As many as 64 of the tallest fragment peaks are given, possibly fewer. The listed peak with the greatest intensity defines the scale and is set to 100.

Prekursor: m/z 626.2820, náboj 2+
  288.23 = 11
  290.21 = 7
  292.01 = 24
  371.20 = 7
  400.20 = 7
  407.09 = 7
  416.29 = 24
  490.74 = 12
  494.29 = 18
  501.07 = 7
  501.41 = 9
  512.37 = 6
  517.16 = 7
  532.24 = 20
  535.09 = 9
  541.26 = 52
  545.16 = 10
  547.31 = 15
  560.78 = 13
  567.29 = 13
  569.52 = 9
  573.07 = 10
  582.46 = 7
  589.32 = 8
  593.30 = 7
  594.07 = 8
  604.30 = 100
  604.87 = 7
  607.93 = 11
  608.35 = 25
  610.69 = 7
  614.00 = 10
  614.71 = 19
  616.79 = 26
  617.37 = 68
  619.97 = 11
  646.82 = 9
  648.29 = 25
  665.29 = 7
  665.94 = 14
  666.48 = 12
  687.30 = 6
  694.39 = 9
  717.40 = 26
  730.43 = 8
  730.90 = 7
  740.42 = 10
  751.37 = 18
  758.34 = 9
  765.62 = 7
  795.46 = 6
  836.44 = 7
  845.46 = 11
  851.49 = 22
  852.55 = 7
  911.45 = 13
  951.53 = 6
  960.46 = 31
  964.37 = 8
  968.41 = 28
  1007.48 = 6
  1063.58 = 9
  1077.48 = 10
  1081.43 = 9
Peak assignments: 288.23: y2 +LR | 416.29: y3 +Q | 547.31: y4 +M | 604.30: y5 +G | 717.40: y6 +L | 845.46: y7 +Q | 960.46: y8 +D | 560.78: y9^2+ +C[+57.0215] | 292.01: b2 +MC[+57.0215] | 407.09: b3 +D | 535.09: b4 +Q | 648.29: b5 +L | 836.44: b7 +GM | 964.37: b8 +Q | 1077.48: b9 +L | 517.16: b4-H2O | 687.30: b6-H2O | 617.37: prec-H2O^2+
Match: MC[+57.0215]DQLGMQLR
Posterior probability: 0.99
Modified residues: carbamidomethylation on C2; Backbone bonds with an ion: 9 of 9; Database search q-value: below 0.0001; Protein: RNA helicase (AB1Y20_023078, A0AB34JG25); Species: Prymnesium parvum; Neutral mass: 1250.549 Da

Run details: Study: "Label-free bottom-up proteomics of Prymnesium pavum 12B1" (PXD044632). Origin (species): Prymnesium parvum. Protease: trypsin. Acquisition details: instrument Orbitrap Fusion, fragmentation CID. Low-resolution MS/MS; allow 0.5 m/z on fragment masses.